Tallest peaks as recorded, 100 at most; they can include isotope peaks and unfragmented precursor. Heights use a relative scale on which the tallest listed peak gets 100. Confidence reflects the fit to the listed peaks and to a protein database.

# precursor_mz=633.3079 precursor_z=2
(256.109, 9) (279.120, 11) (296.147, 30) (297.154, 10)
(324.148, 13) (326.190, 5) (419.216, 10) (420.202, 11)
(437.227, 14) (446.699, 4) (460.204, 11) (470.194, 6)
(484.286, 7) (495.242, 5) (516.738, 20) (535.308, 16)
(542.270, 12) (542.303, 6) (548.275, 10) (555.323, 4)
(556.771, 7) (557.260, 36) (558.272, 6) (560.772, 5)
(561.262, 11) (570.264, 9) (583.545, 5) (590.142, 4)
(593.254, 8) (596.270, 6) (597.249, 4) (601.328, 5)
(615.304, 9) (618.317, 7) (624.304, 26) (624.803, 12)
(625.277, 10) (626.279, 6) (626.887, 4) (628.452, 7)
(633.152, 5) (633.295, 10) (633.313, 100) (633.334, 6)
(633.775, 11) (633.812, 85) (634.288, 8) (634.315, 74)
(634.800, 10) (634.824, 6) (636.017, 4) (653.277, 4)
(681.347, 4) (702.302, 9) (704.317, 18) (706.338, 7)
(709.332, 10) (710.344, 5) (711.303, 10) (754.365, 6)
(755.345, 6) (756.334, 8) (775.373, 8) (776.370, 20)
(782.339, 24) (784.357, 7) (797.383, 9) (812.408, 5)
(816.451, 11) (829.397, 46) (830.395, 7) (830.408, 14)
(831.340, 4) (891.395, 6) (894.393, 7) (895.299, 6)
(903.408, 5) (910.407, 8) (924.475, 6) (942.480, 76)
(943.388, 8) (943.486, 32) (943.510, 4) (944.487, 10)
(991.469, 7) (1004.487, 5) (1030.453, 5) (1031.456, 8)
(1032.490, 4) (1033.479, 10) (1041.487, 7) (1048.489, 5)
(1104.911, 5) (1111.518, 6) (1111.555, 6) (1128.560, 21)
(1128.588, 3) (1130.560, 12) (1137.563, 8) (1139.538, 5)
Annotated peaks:
484.29,y(4)
555.32,y(5) +A
829.40,y(8) +GC(cam)G
942.48,y(9) +I
1128.56,y(10) +W
324.15,b(2) +HW
437.23,b(3) +I
711.30,b(6) +GC(cam)G
782.34,b(7) +A
460.20,b(8)++ +H
1032.49,b(9) +L
516.74,b(9)++
754.37,y(7)-H2O
755.35,y(7)-NH3
924.48,y(9)-H2O
419.22,b(3)-H2O
296.15,a(2)
1004.49,a(9)
624.30,precursor-H2O++
633.31,precursor++
624.80,precursor-H2O++ isotope
633.81,precursor++ isotope
634.32,precursor++ 2nd isotope
830.40,y(8) isotope
830.41,y(8) isotope
943.49,y(9) isotope
944.49,y(9) 2nd isotope
ID: HWIGC(cam)GAHLSK
Match confidence: very strong, 99%
Could also be: none
Modified residues: carbamidomethylation on C5; Backbone bonds with an ion: 7 of 10; Order taken from the database: G4-G6, S10-K11

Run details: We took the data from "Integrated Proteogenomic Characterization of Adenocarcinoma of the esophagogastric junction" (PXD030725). The biological source of the sample is Homo sapiens. Experimental condition: material: esophagogastric junction tissue. The protease used was trypsin. MS used: autoflex.